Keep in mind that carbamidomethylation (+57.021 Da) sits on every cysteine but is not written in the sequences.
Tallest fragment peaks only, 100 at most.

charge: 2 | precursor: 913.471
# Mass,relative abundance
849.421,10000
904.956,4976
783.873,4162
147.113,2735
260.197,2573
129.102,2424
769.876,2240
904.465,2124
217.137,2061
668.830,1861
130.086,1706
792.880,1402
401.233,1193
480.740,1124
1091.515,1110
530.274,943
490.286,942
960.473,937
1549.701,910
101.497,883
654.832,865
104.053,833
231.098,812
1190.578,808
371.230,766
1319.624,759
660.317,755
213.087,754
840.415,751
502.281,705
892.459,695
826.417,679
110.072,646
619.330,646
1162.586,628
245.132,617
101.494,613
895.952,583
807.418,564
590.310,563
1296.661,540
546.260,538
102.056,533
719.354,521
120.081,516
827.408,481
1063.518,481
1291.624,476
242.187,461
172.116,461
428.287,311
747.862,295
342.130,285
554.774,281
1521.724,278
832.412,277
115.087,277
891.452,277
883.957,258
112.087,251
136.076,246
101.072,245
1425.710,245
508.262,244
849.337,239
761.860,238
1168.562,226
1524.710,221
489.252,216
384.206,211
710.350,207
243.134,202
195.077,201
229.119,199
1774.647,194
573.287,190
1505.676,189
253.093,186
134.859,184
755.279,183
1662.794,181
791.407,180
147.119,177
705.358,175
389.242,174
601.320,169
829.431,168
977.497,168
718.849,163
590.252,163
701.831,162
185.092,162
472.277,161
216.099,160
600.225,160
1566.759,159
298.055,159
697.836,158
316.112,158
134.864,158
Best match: MIREYRQMVETELK 99%
Chemical formula: C78H132N22O24S2
Calculated monoisotopic mass: 1824.9226 Da
Matched intensity: 61%
Bonds covered: 10 of 13
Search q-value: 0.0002
Measured neutral mass: 1824.927 Da
Order not fixed by the main ion series: M1-I2, Y5-Q7
Explained peaks: y1 = 147.113, y2 = 260.197, y3 = 389.242, y4 = 490.286, y5 = 619.330, y10 = 1296.661, y11 = 1425.710, y12++ = 791.407, b2 = 245.132, b3 = 401.233, b4 = 530.274, b7 = 977.497, b7++ = 489.252, b8++ = 554.774, b10++ = 668.830, b11++ = 719.354, b12++ = 783.873, b13++ = 840.415, y1-H2O = 129.102, y1-NH3 = 130.086, y2-H2O = 242.187, y3-H2O = 371.230, y4-H2O = 472.277, y5-H2O = 601.320, b3-NH3 = 384.206, b6-NH3 = 832.412, b7-NH3 = 960.473, b7-NH3++ = 480.740, b8-NH3 = 1091.515, b8-NH3++ = 546.260, b9-NH3 = 1190.578, b10-NH3 = 1319.624, b10-NH3++ = 660.317, b11-H2O++ = 710.350, b12-NH3 = 1549.701, b13-NH3 = 1662.794, a2 = 217.137, a4 = 502.281, precursor-H2O++ = 904.465, precursor-NH3++ = 904.956, int. ET-H2O = 213.087, int. VE = 229.119, int. ET = 231.098, int. EL = 243.134, imm Q = 101.072, imm E = 102.056, imm M = 104.053, imm R-NH3 = 112.087, imm Y = 136.076

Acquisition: Source species: Mus musculus. The sample: treatment: germ-free. Proteins were digested with trypsin. Dissociation method: HCD.